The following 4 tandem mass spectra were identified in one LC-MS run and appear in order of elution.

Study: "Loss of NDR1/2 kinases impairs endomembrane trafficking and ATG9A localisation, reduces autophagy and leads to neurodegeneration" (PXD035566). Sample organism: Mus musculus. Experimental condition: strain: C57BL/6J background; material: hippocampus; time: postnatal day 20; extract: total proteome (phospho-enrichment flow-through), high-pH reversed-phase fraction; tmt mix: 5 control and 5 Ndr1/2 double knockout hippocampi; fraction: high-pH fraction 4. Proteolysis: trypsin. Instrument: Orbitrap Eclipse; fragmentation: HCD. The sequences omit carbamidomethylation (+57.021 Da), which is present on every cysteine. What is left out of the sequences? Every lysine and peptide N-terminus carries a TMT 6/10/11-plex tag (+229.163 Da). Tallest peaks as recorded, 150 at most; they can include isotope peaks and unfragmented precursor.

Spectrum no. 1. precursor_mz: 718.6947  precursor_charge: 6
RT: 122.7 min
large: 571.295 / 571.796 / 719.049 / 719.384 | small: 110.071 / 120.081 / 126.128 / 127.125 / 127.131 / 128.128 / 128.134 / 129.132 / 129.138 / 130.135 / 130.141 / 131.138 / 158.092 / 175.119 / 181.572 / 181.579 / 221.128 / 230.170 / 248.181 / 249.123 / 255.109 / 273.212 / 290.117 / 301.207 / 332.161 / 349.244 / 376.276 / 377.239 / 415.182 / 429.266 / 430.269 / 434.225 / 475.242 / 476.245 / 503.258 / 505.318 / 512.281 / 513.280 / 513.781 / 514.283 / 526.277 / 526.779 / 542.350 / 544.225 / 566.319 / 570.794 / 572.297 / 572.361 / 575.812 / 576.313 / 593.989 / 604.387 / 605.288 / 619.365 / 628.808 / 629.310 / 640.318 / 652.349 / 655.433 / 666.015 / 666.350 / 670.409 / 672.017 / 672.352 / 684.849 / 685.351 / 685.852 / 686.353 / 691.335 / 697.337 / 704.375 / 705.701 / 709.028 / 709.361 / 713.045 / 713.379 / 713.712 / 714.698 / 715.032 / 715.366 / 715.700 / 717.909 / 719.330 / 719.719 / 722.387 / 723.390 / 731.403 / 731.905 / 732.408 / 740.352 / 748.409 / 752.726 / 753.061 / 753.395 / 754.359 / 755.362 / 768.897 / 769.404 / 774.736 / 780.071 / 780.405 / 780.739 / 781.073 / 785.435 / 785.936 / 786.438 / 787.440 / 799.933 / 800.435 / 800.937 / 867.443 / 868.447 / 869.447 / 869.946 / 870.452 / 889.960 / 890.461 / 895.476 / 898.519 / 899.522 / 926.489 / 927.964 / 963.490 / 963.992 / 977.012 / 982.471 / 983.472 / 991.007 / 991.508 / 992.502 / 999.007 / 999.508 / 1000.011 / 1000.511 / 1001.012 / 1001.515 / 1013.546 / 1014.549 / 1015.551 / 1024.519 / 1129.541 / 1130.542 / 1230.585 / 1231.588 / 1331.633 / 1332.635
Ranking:
#1 DDRLGQHVPTLHPTSEELTIAGMTFTTFDLGGHEQAR: strong, 90%
Monoisotopic mass: 4306.1280 Da; Order not fixed by the main ion series: D1-G5, Q6-H7, P9-L11, P13-E17, L18-F25, E34-A36
Assigned peaks:
175.119 y1 +R
503.258 y4 +EQA
640.318 y5 +H
697.337 y6 +G
754.359 y7 +G
867.443 y8 +L
434.225 y8++
982.471 y9 +D
1129.541 y10 +F
1230.585 y11 +T
1331.633 y12 +T
786.438 b5
526.277 b7++ +QH
575.812 b8++ +V
731.403 b11++ +PTL
799.933 b12++ +H
714.698 b17+++
158.092 y1-NH3
290.117 int(GMT)
415.182 int(PTSE)
544.225 int(PTSEE)
110.071 immonium H
120.081 immonium F
230.170 cleaved tag
126.128 reporter ion
127.125 reporter ion
127.131 reporter ion
128.128 reporter ion
128.134 reporter ion
129.132 reporter ion
129.138 reporter ion
130.135 reporter ion
130.141 reporter ion
131.138 reporter ion
526.779 b7++ iso1
576.313 b8++ iso1
715.032 b17+++ iso1
715.366 b17+++ iso2
715.700 b17+++ iso3
731.905 b11++ iso1
732.408 b11++ iso2
755.362 y7 iso1
787.440 b5 iso1
800.435 b12++ iso1
800.937 b12++ iso2
868.447 y8 iso1
983.472 y9 iso1
1130.542 y10 iso1
1231.588 y11 iso1
1332.635 y12 iso1
Another precursor seems to contribute: FLEEFENNLEREK (3+, m/z 719.05): y1 376.276, y2 505.318, b3 619.365, b4 748.409, b5 895.476, b6 1024.519

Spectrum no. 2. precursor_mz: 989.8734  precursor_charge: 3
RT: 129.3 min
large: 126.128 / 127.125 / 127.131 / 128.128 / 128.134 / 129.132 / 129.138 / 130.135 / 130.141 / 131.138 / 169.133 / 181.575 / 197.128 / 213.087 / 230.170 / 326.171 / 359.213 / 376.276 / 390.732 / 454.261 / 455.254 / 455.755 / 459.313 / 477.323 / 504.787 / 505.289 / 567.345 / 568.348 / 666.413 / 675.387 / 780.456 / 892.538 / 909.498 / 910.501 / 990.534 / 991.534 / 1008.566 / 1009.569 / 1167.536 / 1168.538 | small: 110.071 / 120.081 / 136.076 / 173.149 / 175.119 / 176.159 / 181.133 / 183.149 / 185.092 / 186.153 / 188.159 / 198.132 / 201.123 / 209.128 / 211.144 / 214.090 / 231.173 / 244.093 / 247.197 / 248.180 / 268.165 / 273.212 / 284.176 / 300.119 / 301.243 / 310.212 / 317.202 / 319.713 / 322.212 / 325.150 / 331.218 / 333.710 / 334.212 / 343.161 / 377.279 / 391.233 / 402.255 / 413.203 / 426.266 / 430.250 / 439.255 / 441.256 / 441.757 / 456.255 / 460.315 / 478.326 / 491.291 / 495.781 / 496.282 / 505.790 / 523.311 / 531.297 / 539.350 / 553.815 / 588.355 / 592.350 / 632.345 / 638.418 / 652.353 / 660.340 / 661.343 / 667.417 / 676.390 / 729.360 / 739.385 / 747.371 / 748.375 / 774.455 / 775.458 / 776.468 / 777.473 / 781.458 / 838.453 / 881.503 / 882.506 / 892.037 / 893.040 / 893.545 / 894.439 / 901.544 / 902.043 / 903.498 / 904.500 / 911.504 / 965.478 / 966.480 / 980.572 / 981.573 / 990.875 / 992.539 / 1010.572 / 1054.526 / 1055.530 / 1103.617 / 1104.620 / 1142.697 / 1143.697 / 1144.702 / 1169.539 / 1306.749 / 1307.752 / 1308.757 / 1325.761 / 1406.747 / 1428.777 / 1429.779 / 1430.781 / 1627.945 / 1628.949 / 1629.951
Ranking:
#1 SHLVNEVPVLASPDLLSEVSEM[+15.9949]K: very strong, 99%
Monoisotopic mass: 2966.6040 Da; Order not fixed by the main ion series: P8-L16, S17-E18
Assigned peaks:
376.276 y1 +K
523.311 y2 +M[+15.9949]
652.353 y3 +E
739.385 y4 +S
838.453 y5 +V
1054.526 y7 +SE
317.202 b1 +S
454.261 b2 +H
567.345 b3 +L
284.176 b3++
666.413 b4 +V
333.710 b4++
780.456 b5 +N
390.732 b5++
909.498 b6 +E
455.254 b6++
1008.566 b7 +V
504.787 b7++
459.313 y2-CH4SO
588.355 y3-CH4SO
675.387 y4-CH4SO
774.455 y5-CH4SO
903.498 y6-CH4SO
990.534 y7-CH4SO
1103.617 y8-CH4SO
1428.777 y11-CH4SO
495.781 b7-H2O++
426.266 a2
539.350 a3
638.418 a4
881.503 a6
980.572 a7
300.119 int(SPD)
310.212 int(PVL)
325.150 int(VNE-H2O)
326.171 int(EVP)
343.161 int(VNE)
413.203 int(SPDL)
439.255 int(PDLL)
110.071 immonium H
230.170 cleaved tag
126.128 reporter ion
127.125 reporter ion
127.131 reporter ion
128.128 reporter ion
128.134 reporter ion
129.132 reporter ion
129.138 reporter ion
130.135 reporter ion
130.141 reporter ion
131.138 reporter ion
231.173 cleaved tag iso1
377.279 y1 iso1
391.233 b5++ iso1
455.755 b6++ iso1
456.255 b6++ iso2
460.315 y2-CH4SO iso1
496.282 b7-H2O++ iso1
505.289 b7++ iso1
505.790 b7++ iso2
568.348 b3 iso1
667.417 b4 iso1
676.390 y4-CH4SO iso1
775.458 y5-CH4SO iso1
776.468 y5-CH4SO iso2
777.473 y5-CH4SO iso3
781.458 b5 iso1
882.506 a6 iso1
904.500 y6-CH4SO iso1
910.501 b6 iso1
911.504 b6 iso2
981.573 a7 iso1
991.534 y7-CH4SO iso1
992.539 y7-CH4SO iso2
1009.569 b7 iso1
1010.572 b7 iso2
1055.530 y7 iso1
1104.620 y8-CH4SO iso1
1429.779 y11-CH4SO iso1
1430.781 y11-CH4SO iso2

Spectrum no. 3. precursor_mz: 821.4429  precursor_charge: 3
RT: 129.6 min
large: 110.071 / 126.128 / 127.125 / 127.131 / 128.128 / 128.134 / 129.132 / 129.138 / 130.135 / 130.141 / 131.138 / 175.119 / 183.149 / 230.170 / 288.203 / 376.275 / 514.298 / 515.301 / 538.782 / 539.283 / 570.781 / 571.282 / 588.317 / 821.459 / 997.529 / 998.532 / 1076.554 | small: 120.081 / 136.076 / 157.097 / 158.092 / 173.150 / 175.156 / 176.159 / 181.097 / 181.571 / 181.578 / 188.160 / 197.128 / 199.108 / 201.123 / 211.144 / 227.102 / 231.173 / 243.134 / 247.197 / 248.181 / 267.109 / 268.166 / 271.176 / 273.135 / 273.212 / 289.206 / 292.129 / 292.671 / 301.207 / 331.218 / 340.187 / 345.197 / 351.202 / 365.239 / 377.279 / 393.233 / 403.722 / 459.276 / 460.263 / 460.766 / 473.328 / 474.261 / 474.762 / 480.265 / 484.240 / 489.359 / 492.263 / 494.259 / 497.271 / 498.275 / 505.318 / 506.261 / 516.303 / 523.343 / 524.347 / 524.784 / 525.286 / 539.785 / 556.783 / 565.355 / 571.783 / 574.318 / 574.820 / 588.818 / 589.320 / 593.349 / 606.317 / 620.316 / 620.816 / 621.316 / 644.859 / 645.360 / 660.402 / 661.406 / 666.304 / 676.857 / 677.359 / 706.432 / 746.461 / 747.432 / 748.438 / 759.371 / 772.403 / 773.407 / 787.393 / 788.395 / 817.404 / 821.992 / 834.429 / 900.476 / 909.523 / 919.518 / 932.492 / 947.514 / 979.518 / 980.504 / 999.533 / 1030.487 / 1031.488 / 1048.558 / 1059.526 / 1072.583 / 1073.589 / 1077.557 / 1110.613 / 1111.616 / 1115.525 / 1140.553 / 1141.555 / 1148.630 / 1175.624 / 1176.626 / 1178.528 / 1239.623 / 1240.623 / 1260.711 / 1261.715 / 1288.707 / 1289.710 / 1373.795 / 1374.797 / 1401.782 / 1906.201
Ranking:
#1 M[+15.9949]RDSYIEVLLPLGTDPELR: very strong, 99%
Monoisotopic mass: 2461.3090 Da; Order not fixed by the main ion series: M1-I6, G13-D15, P16-E17
Assigned peaks:
175.119 y1 +R
288.203 y2 +L
514.298 y4 +PE
787.393 y7 +GTD
900.476 y8 +L
997.529 y9 +P
1110.613 y10 +L
506.261 b6++
1140.553 b7 +E
570.781 b7++
1239.623 b8 +V
620.316 b8++
676.857 b9++ +L
158.092 y1-NH3
271.176 y2-NH3
497.271 y4-NH3
979.518 y9-H2O
980.504 y9-NH3
834.429 b5-CH4SO
947.514 b6-CH4SO
1076.554 b7-CH4SO
1175.624 b8-CH4SO
1288.707 b9-CH4SO
268.166 int(PLG)
340.187 int(PEL)
484.240 int(PLGTD)
136.076 immonium Y
230.170 cleaved tag
126.128 reporter ion
127.125 reporter ion
127.131 reporter ion
128.128 reporter ion
128.134 reporter ion
129.132 reporter ion
129.138 reporter ion
130.135 reporter ion
130.141 reporter ion
131.138 reporter ion
231.173 cleaved tag iso1
289.206 y2 iso1
498.275 y4-NH3 iso1
515.301 y4 iso1
516.303 y4 iso2
571.282 b7++ iso1
571.783 b7++ iso2
620.816 b8++ iso1
621.316 b8++ iso2
677.359 b9++ iso1
788.395 y7 iso1
998.532 y9 iso1
999.533 y9 iso2
1077.557 b7-CH4SO iso1
1111.616 y10 iso1
1141.555 b7 iso1
1176.626 b8-CH4SO iso1
1240.623 b8 iso1
1289.710 b9-CH4SO iso1
Another precursor seems to contribute: TQPTDEEM[+15.9949]LFIYSHFK (3+, m/z 820.76): y1 376.275, b2 459.276, y2 523.343, y3 660.402, y4 747.432, b5 772.403, b7 1030.487

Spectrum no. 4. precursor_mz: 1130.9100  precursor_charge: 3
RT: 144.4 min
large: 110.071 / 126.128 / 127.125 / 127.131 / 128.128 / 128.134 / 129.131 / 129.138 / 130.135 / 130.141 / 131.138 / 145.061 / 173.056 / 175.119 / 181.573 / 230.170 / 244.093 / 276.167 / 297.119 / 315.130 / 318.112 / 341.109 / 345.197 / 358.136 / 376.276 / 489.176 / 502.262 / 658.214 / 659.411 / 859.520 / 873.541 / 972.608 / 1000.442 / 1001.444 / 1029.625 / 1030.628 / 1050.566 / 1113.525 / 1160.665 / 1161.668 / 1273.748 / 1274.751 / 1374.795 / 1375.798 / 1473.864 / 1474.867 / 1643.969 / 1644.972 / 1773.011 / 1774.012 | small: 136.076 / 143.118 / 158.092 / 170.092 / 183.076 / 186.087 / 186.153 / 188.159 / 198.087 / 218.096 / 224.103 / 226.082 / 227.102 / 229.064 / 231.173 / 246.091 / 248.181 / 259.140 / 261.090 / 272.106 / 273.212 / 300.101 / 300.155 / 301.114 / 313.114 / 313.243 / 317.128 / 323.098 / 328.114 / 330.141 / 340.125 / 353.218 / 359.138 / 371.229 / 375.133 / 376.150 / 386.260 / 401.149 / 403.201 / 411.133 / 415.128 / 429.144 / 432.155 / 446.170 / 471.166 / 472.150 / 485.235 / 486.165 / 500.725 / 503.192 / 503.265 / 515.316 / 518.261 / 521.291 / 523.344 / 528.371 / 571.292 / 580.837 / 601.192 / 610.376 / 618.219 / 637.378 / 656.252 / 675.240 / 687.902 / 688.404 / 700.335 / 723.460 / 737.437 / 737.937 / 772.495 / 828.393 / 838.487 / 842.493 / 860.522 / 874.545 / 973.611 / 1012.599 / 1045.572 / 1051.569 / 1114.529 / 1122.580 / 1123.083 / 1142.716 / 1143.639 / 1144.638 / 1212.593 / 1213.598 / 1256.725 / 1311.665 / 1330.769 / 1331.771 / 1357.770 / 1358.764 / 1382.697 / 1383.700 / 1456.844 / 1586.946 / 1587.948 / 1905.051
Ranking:
#1 DPEEQGDIVVALYPYDGIHPDDLSFK: strong, 90%
Monoisotopic mass: 3389.7073 Da; Order not fixed by the main ion series: P2-E3, G6-D7, L12-H19, P20-D21
Assigned peaks:
376.276 y1 +K
523.344 y2 +F
610.376 y3 +S
723.460 y4 +L
838.487 y5 +D
1050.566 y7 +PD
345.197 b1 +D
571.292 b3 +PE
700.335 b4 +E
828.393 b5 +Q
1000.442 b7 +GD
1113.525 b8 +I
1212.593 b9 +V
1311.665 b10 +V
1382.697 b11 +A
110.071 immonium H
136.076 immonium Y
230.170 cleaved tag
126.128 reporter ion
127.125 reporter ion
127.131 reporter ion
128.128 reporter ion
128.134 reporter ion
129.131 reporter ion
129.138 reporter ion
130.135 reporter ion
130.141 reporter ion
131.138 reporter ion
231.173 cleaved tag iso1
1001.444 b7 iso1
1051.569 y7 iso1
1114.529 b8 iso1
1213.598 b9 iso1
1383.700 b11 iso1